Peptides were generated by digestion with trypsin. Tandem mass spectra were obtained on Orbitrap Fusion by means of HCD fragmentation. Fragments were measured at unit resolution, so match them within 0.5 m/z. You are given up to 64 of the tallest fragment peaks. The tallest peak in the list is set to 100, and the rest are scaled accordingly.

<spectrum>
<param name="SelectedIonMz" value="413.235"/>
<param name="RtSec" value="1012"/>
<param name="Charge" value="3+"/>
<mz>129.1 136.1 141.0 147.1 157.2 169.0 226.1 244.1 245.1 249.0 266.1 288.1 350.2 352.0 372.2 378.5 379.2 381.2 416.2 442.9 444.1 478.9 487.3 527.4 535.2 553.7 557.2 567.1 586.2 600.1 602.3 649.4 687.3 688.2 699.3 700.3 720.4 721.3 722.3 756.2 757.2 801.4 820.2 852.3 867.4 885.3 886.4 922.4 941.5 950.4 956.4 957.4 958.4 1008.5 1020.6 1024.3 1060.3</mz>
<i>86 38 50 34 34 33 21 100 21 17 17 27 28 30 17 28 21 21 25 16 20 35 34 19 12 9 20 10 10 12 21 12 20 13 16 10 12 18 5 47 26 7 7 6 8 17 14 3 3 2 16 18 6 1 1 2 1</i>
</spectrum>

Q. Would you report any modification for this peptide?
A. No modification to report.

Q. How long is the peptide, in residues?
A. Peptide length = 12 residues.

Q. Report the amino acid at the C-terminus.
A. Residue: arginine (R).

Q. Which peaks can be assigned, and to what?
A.
- y(2) +LR, 288.1
- y(3) +K, 416.2
- y(4) +A, 487.3
- y(4)^2+, 244.1
- y(5) +D, 602.3
- y(6) +P, 699.3
- y(6)^2+, 350.2
- y(7) +G, 756.2
- y(7)^2+, 378.5
- y(8) +E, 885.3
- y(9) +A, 956.4
- y(9)^2+, 478.9
- y(10)^2+ +P, 527.4
- y(10)^3+, 352.0
- b(10), 950.4
- y(8)-18, 867.4
- y(11)-18^2+, 553.7
- a(2), 157.2
- a(10), 922.4
- y(7) isotope, 757.2

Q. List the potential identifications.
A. IAPAEGPDAKLR
Conf.: very high